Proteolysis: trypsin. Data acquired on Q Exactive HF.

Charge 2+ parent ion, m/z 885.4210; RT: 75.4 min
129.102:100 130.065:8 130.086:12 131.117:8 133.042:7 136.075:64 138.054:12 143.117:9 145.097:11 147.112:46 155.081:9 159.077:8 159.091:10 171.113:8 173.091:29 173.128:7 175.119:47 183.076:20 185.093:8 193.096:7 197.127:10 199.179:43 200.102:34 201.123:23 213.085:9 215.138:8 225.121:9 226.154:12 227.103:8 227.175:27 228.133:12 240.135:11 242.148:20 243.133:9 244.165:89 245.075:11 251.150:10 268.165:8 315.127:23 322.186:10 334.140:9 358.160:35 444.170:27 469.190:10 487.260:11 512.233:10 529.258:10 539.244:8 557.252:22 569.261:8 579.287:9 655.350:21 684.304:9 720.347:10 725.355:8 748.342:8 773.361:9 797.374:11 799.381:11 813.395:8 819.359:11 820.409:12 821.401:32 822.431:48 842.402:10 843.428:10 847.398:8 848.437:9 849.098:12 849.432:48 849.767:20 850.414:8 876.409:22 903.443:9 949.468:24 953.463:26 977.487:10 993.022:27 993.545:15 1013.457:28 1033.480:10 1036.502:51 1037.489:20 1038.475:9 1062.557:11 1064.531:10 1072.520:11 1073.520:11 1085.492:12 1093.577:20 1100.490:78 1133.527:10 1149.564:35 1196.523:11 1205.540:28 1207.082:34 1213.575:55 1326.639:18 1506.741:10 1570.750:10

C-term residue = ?
Lysine, symbol K.

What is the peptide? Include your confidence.
AQDELLSESLNM(+15.99)FEK, 0.99

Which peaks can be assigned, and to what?
y1-H2O+ = 129.102, y1-NH3+ = 130.086, y1+ = 147.112, b2-NH3+ = 183.076, b2+ = 200.102, b3+ = 315.127, internal DEL = 358.160, b4+ = 444.170, a5+ = 529.258, b5-H2O+ = 539.244, b5+ = 557.252, y5+ = 684.304, y6+ = 797.374, precursor-H2O++ = 876.409, y8+ = 1013.457, y9+ = 1100.490, y10+ = 1213.575, y11+ = 1326.639, y13+ = 1570.750

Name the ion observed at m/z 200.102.
The peak at m/z 200.102 is b2+: the first 2 residues (AQ), charge 1+.

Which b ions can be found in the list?
b2, b3, b4 and b5.

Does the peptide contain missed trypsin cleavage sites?
No.